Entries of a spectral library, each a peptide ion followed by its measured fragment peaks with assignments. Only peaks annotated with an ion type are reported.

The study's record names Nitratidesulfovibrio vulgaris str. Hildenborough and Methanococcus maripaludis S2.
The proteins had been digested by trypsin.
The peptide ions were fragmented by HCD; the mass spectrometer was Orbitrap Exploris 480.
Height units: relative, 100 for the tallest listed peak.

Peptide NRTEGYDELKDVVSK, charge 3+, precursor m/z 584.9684
102.055	3	imm E
129.103	23	y1-H2O
130.087	5	y1-NH3
136.076	100	imm Y
147.113	11	y1
216.137	3	y2-H2O
234.147	7	y2
394.745	5	y7²⁺
450.270	4	y8-H2O²⁺
547.312	6	y5
558.265	5	b5
579.298	5	p-NH3³⁺
661.307	12	b11²⁺
675.409	7	y6
710.841	7	b12²⁺
721.334	4	b6
836.360	12	b7
965.397	11	b8
1078.485	7	b9
Confidence: 0.99

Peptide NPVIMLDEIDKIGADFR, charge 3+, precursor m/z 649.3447
102.056	9	imm E
104.054	8	imm M
120.081	100	imm F
175.121	8	y1
212.105	9	b2
294.148	12	b3-NH3
311.173	16	b3
322.189	42	y2
565.276	21	y5
582.312	8	y10²⁺
639.824	17	y11²⁺
678.356	15	y6
696.365	25	y12²⁺
761.886	32	y13²⁺
766.387	9	b7-NH3
818.427	24	y14²⁺
867.961	7	y15²⁺
868.456	10	y15²⁺ M+1
921.481	12	y8
Confidence: 0.99

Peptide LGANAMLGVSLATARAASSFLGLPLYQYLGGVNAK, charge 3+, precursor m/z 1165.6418
120.081	6	imm F
129.103	7	y1-H2O
171.113	7	b2
183.150	8	internal-LP-CO
211.144	7	internal-LP
242.152	6	b3
314.147	13	internal-GANA
332.194	13	y3
356.194	10	b4
410.204	15	b5-NH3
427.233	18	b5
488.289	9	y5
502.267	6	internal-PLYQ
541.244	23	b6-NH3
545.308	28	y6
558.272	26	b6
654.330	16	b7-NH3
658.393	16	y7
661.861	35	y12²⁺
671.359	13	b7
711.352	7	b8-NH3
728.383	6	b8
810.416	6	b9-NH3
821.456	18	y8
827.460	8	b9
911.517	6	y17-H2O²⁺
932.497	6	y9-NH3
936.507	6	b20-H2O²⁺
949.518	16	y9
1030.556	8	b22²⁺
1112.580	19	y10
1148.634	7	y22²⁺
1199.148	9	y23²⁺
1225.666	6	y11
1234.682	14	y24²⁺
1305.688	7	y12-NH3
1322.714	100	y12
1334.738	37	y26²⁺
1384.270	11	y27²⁺
1412.782	74	y28²⁺
1469.324	35	y29²⁺
1492.825	17	y14
1534.839	20	y30²⁺
1570.356	8	y31²⁺
Confidence: 0.99

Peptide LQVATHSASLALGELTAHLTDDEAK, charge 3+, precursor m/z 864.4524
110.072	54	imm H
129.103	40	y1-H2O
130.087	15	y1-NH3
147.113	33	y1
218.151	47	y2
242.151	100	b2
341.221	35	b3
347.194	19	y3
462.223	26	y4
464.724	30	y8²⁺
540.299	18	b11²⁺
550.767	19	y10²⁺
607.309	22	y11²⁺
616.345	23	b13-H2O²⁺
650.360	19	b6
678.296	44	y6
689.873	17	b14²⁺
700.348	19	y13²⁺
737.397	20	b7
784.072	38	y23³⁺
791.382	45	y7
858.452	37	p-H2O³⁺
895.469	22	b9
928.445	69	y8
971.497	30	y19²⁺
999.480	46	y9
1040.028	55	y20²⁺
1065.573	18	b21²⁺
1079.590	53	b11
1090.553	37	y21²⁺
1100.525	61	y10
1123.091	21	b22²⁺
1123.589	33	b22²⁺ M+1
1126.073	38	y22²⁺
1175.605	35	y23²⁺
1187.603	37	b23²⁺
1192.670	20	b12
1213.607	24	y11
1399.676	41	y13
Confidence: 0.99

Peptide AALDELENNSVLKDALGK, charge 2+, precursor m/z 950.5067
115.087	12	a2
129.103	32	y1-H2O
130.086	8	y1-NH3
143.081	23	b2
147.113	19	y1
186.124	12	y2-H2O
204.135	84	y2
229.118	14	internal-LD
245.078	13	internal-DE
256.166	17	b3
300.157	12	internal-ALD
317.219	35	y3
358.162	29	internal-LDE
371.194	34	b4
388.256	44	y4
429.197	19	internal-ALDE
472.242	16	a5
482.225	18	b5-H2O
500.236	66	b5
503.284	51	y5
585.323	20	a6
613.317	22	b6
631.379	54	y6
700.894	21	y13²⁺
742.362	21	b7
744.464	55	y7
756.404	12	y14-H2O²⁺
765.416	34	y14²⁺
814.418	8	y15-NH3²⁺
822.927	37	y15²⁺
843.540	19	y8
856.399	10	b8
870.964	12	y16-NH3²⁺
879.469	42	y16²⁺
914.995	11	y17²⁺
930.565	35	y9
941.508	36	p-H2O²⁺
1044.607	38	y10
1138.534	12	b11-H2O
1141.622	21	y11-NH3
1158.650	81	y11
1269.672	22	y12-H2O
1270.670	26	y12-NH3
1287.695	100	y12
1400.773	46	y13
1512.763	23	b14
1583.782	16	b15
1696.891	14	b16
Confidence: 0.99

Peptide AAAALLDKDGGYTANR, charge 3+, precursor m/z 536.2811
115.087	65	a2
136.076	23	imm Y
143.082	100	b2
157.135	10	internal-AL-CO
175.120	12	y1
185.130	13	internal-AL
214.120	66	b3
244.130	17	internal-DK
256.167	24	internal-AAL
257.164	11	a4
285.157	26	b4
327.205	9	internal-AAAL
360.202	19	y3
398.242	8	b5
455.237	8	b10-NH3²⁺
461.249	37	y4
472.241	8	internal-LDKD
482.734	9	y9-NH3²⁺
491.243	48	y9²⁺
539.750	7	y10-H2O²⁺
548.756	52	y10²⁺
596.294	9	y11-H2O²⁺
596.796	9	y11-H2O²⁺ M+1
605.300	79	y11²⁺
624.307	10	y5
652.836	6	y12-H2O²⁺
661.841	73	y12²⁺
681.334	13	y6
688.353	6	y13-H2O²⁺
697.360	55	y13²⁺
723.874	7	y14-H2O²⁺
732.877	60	y14²⁺
738.356	72	y7
768.395	13	y15²⁺
835.380	29	y8-H2O
853.383	87	y8
981.480	29	y9
1096.505	43	y10
1209.591	14	y11
Confidence: 0.99